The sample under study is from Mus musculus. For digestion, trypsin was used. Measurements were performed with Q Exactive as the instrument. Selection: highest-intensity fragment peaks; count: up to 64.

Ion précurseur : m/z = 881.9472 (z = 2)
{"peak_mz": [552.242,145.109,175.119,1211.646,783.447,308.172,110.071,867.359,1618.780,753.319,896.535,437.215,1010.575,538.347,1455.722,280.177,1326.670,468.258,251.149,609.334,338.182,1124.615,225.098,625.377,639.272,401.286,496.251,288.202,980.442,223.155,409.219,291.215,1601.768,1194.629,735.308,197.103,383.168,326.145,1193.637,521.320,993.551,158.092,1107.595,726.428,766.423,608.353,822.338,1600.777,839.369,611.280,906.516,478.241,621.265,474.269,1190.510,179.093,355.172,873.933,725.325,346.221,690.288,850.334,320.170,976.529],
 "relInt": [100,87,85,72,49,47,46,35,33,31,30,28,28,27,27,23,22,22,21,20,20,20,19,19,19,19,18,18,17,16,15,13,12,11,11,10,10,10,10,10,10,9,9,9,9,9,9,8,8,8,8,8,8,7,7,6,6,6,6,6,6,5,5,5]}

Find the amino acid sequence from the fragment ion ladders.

The neutral mass is 1761.880 Da for the 2+ precursor at m/z 881.9472.

y ions in order from the C-terminus, measured from water plus a proton (19.018):
y1 175.119: +156.101 = R
y2 288.202: +113.083 = L/I
y3 401.286: +113.084 = L/I
y4 538.347: +137.061 = H
y5 625.377: +87.030 = S
y6 726.428: +101.051 = T
y7 783.447: +57.019 = G
y8 896.535: +113.088 = L/I
y9 1010.575: +114.040 = N
y10 1124.615: +114.040 = N
y11 1211.646: +87.031 = S
y12 1326.670: +115.024 = D
y13 1455.722: +129.052 = E
The whole peptide (MH+) lies 307.17 above the last y ion, matching Y with the terminal +144.10

b series (read from the N-terminus; start 1.007, a proton):
b1 308.172: +307.165 = Y with the terminal +144.10
b2 437.215: +129.043 = E
b3 552.242: +115.027 = D
b4 639.272: +87.030 = S
b5 753.319: +114.047 = N
b6 867.359: +114.040 = N
b7 980.442: +113.083 = L/I

Record: peptide (+144.10)-YEDSNNLGTSHLLR, matched; mass 1761.877 Da, calculated. The masses do not tell L from I, so that choice is not read from the ladders.

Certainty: firm, 99%
Assignments: immonium H = 110.071, intact tag = 145.109, y1-NH3+ = 158.092, y1+ = 175.119, int SH-CO = 197.103, int HL-CO = 223.155, int SH = 225.098, int HL = 251.149, a1+ = 280.177, y2+ = 288.202, b1+ = 308.172, int SHL-H2O = 320.170, int TSH = 326.145, int SHL = 338.182, int GTSH = 383.168, y3+ = 401.286, a2+ = 409.219, b2+ = 437.215, y4-NH3+ = 521.320, y4+ = 538.347, b3+ = 552.242, y5-NH3+ = 608.353, a4+ = 611.280, b4-H2O+ = 621.265, y5+ = 625.377, b4+ = 639.272, a5+ = 725.325, y6+ = 726.428, b5-H2O+ = 735.308, b5+ = 753.319, y7-NH3+ = 766.423, y7+ = 783.447, a6+ = 839.369, b6-NH3+ = 850.334, b6+ = 867.359, y8+ = 896.535, b7+ = 980.442, y9-NH3+ = 993.551, y9+ = 1010.575, y10-NH3+ = 1107.595, y10+ = 1124.615, y11-H2O+ = 1193.637, y11-NH3+ = 1194.629, y11+ = 1211.646, y12+ = 1326.670, y13+ = 1455.722